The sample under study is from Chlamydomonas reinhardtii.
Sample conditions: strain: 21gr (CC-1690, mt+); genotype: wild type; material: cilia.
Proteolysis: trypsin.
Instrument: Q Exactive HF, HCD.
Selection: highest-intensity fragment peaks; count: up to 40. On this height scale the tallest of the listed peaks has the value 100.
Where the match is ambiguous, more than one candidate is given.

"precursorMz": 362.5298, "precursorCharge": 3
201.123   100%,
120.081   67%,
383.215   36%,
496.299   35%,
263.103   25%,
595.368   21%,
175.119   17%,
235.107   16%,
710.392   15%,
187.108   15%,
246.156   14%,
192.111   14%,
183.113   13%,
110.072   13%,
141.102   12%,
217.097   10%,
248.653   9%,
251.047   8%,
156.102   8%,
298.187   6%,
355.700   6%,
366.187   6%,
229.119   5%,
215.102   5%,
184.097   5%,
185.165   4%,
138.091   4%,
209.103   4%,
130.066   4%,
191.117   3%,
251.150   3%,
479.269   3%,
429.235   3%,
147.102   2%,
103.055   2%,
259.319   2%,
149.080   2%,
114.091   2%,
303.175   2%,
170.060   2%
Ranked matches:
- DLFDVLHAR (0.99)
Modifications: none | Mass error: +0.9 ppm | Bonds covered: 7 of 8 | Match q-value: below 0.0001 | Precursor neutral mass: 1084.568 Da | Order not fixed by the main ion series: D1-L2
Fragment matches:
201.123   100% a2,
120.081   67% imm(F),
383.215   36% y3,
496.299   35% y4,
263.103   25% int. FD,
595.368   21% y5,
175.119   17% y1,
235.107   16% int. FD-CO,
710.392   15% y6,
187.108   15% int. DV-CO,
246.156   14% y2,
192.111   14% y3++,
183.113   13% n/a,
110.072   13% imm(H),
141.102   12% n/a,
217.097   10% n/a,
248.653   9% y4++,
251.047   8% n/a,
156.102   8% n/a,
298.187   6% y5++,
355.700   6% y6++,
366.187   6% y3-NH3,
229.119   5% b2,
215.102   5% int. DV,
184.097   5% n/a,
185.165   4% n/a,
138.091   4% n/a,
209.103   4% int. HA,
130.066   4% n/a,
191.117   3% n/a,
251.150   3% int. LH,
479.269   3% y4-NH3,
429.235   3% y7++,
147.102   2% n/a,
103.055   2% n/a,
259.319   2% n/a,
149.080   2% n/a,
114.091   2% n/a,
303.175   2% n/a,
170.060   2% n/a